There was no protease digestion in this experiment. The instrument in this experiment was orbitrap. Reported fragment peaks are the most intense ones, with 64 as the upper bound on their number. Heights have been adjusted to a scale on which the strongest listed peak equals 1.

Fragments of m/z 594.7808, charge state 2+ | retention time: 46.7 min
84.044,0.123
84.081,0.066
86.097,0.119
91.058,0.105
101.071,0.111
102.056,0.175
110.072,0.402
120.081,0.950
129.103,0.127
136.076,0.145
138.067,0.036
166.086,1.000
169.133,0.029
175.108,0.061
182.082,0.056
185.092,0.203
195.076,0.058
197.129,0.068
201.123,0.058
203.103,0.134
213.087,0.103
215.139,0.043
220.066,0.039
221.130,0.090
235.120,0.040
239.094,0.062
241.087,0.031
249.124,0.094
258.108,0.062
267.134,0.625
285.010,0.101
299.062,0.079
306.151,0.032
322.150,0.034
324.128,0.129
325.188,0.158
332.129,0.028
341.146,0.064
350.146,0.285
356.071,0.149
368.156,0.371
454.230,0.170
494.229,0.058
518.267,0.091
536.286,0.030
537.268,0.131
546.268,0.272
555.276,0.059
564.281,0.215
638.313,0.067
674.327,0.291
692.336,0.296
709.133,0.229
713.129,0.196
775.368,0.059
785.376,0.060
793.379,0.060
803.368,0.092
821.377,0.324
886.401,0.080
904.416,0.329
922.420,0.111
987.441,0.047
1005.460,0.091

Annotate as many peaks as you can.
166.086,y1+
267.134,y2+
368.156,b3+
564.281,b5+
692.336,b6+
821.377,b7+
922.420,b8+
249.124,y2-H2O+
213.087,b2-H2O+
350.146,b3-H2O+
546.268,b5-H2O+
674.327,b6-H2O+
803.368,b7-H2O+
904.416,b8-H2O+
1005.460,b9-H2O+
102.056,a1+
203.103,a2+
536.286,a5+
793.379,a7+
169.133,internal PV-CO
197.129,internal PV
235.120,internal HP
258.108,internal QE
325.188,internal PVQ
454.230,internal PVQE
555.276,internal PVQET
84.044,immonium E-H2O
101.071,immonium Q
110.072,immonium H
120.081,immonium F

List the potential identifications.
ETHPVQETTF (high)

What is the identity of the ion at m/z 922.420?
The identity of the m/z 922.420 peak is b8+: the first 8 residues (ETHPVQET), charge 1+.

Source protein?
Dual specificity tyrosine-phosphorylation-regulated kinase 1A (DYRK1A, Q13627), residues 580 to 589.

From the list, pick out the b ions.
b3, b5, b6, b7 and b8.